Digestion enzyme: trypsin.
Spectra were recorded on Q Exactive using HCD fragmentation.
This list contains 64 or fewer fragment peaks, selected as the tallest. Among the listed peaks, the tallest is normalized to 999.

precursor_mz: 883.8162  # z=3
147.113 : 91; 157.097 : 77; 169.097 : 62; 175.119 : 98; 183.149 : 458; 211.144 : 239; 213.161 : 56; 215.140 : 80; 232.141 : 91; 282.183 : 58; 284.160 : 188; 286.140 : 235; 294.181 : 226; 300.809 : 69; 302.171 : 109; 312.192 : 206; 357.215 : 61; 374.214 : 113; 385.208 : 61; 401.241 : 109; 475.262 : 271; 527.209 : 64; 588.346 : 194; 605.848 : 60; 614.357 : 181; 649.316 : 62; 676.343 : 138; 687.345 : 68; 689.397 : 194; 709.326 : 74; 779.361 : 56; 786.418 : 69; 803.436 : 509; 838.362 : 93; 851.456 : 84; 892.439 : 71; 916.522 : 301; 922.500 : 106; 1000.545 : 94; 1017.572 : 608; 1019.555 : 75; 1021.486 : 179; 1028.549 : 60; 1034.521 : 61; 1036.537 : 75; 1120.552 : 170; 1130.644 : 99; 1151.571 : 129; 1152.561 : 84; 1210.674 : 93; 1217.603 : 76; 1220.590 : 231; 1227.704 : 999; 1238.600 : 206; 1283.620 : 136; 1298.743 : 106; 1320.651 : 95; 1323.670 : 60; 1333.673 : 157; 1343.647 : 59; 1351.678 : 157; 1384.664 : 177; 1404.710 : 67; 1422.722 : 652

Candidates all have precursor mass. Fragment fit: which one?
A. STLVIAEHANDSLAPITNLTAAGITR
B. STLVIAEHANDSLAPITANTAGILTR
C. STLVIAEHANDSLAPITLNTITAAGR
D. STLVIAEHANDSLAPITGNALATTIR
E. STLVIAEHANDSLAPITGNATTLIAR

Pick C, STLVIAEHANDSLAPITLNTITAAGR.

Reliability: confident, 99%
Fragment assignments: 169.097 internal-AP; 175.119 y1; 183.149 internal-PI-CO; 211.144 internal-PI; 213.161 internal-LV; 215.140 internal-TL; 232.141 y2; 282.183 internal-LAP; 284.160 b3-H2O; 294.181 internal-PIT-H2O; 302.171 b3; 312.192 internal-PIT; 357.215 internal-ITAA; 374.214 y4; 401.241 b4; 475.262 y5; 588.346 y6; 605.848 y12-NH3^2; 614.357 y12^2; 676.343 b13^2; 689.397 y7; 803.436 y8; 851.456 b8; 916.522 y9; 922.500 b9; 1000.545 y10-NH3; 1017.572 y10; 1036.537 b10; 1130.644 y11; 1151.571 b11; 1210.674 y12-NH3; 1220.590 b12-H2O; 1227.704 y12; 1238.600 b12; 1298.743 y13; 1333.673 b13-H2O; 1351.678 b13; 1404.710 b14-H2O; 1422.722 b14